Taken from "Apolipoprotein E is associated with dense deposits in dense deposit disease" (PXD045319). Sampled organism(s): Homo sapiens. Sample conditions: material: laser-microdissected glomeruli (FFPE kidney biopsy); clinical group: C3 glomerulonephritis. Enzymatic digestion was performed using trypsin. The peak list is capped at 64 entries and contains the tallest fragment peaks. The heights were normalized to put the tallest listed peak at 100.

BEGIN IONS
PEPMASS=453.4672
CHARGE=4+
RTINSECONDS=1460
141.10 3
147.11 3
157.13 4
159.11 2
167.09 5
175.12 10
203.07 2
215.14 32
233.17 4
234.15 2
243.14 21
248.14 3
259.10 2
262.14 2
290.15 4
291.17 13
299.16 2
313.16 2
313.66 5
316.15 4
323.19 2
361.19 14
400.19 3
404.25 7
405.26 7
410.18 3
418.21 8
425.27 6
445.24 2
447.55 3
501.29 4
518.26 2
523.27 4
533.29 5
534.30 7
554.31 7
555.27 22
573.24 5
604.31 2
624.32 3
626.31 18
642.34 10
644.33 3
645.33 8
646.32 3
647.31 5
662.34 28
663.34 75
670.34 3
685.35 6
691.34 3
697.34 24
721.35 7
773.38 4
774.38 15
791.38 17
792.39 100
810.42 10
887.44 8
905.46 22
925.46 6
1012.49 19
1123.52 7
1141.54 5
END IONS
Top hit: [Carbamidomethyl]-KHEAFESDLAAHQDR - 50%; else KH[Carbamidomethyl]EAFESDLAAHQDR - 20%; else K[Carbamidomethyl]HEAFESDLAAHQDR - 5%
Positional isomers that this scan does not fully resolve.
Interpreted peaks, taking the likeliest candidate: 175.12 (y(1)); 262.14 (b(4)^2+); 290.15 (y(2)); 313.66 (y(5)^2+); 316.15 (internal SDL); 323.19 (b(2)); 400.19 (b(6)^2+); 418.21 (y(3)); 523.27 (b(4)); 555.27 (y(4)); 626.31 (y(5)); 642.34 (a(5)); 670.34 (b(5)); 697.34 (y(6)); 810.42 (y(7)); 925.46 (y(8)); 1012.49 (y(9)); 1123.52 (y(10)-H2O); 1141.54 (y(10))